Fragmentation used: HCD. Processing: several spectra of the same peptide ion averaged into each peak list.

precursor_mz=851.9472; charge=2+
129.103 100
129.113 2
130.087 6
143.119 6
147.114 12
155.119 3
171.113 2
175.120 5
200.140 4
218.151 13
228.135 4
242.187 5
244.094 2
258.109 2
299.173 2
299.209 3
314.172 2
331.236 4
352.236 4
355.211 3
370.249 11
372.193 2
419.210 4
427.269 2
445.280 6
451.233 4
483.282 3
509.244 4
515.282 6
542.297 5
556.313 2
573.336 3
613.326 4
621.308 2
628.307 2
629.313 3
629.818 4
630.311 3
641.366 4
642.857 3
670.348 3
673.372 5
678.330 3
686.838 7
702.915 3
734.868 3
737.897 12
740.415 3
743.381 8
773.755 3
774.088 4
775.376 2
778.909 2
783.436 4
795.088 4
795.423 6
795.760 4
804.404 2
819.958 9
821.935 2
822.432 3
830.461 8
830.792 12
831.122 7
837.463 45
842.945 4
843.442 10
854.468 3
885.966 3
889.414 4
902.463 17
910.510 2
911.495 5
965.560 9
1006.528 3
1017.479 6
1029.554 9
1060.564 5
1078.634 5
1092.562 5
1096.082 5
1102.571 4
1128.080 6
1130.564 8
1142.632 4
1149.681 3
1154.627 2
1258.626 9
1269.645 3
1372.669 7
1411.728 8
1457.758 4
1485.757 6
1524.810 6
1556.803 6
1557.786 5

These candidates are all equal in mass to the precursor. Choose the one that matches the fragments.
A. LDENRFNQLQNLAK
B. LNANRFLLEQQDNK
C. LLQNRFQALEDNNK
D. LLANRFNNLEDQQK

Which one? A, LDENRFNQLQNLAK.

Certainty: 0.99
Fragment annotation: 129.103 is y1-H2O+, 218.151 is y2+, 147.114 is y1+, 737.897 is y12++, 843.442 is prec-NH3++, 1258.626 is b10+, 1130.564 is b9+, 743.381 is b12++, 686.838 is b11++, 1372.669 is b11+, 1017.479 is b8+, 1556.803 is b13+, 445.280 is y4+, 130.087 is y1-NH3+, 1485.757 is b12+, 673.372 is y11++, 911.495 is y8-NH3+, 1557.786 is b13+ M+1, 200.140 is y2-H2O+, 331.236 is y3+, 629.818 is b10++, 509.244 is b8++, 1457.758 is y12-NH3+, 1102.571 is a9+, 842.945 is prec-H2O++, 889.414 is b7+, 630.311 is b10++ M+1, 678.330 is b11-NH3++, 573.336 is y5+, 734.868 is b12-NH3++, 621.308 is b10-NH3++, 427.269 is y4-H2O+, 778.909 is b13++, 556.313 is y5-NH3+, 299.173 is NLA internal, 775.376 is b6+, 129.113 is imm. R, 628.307 is b5+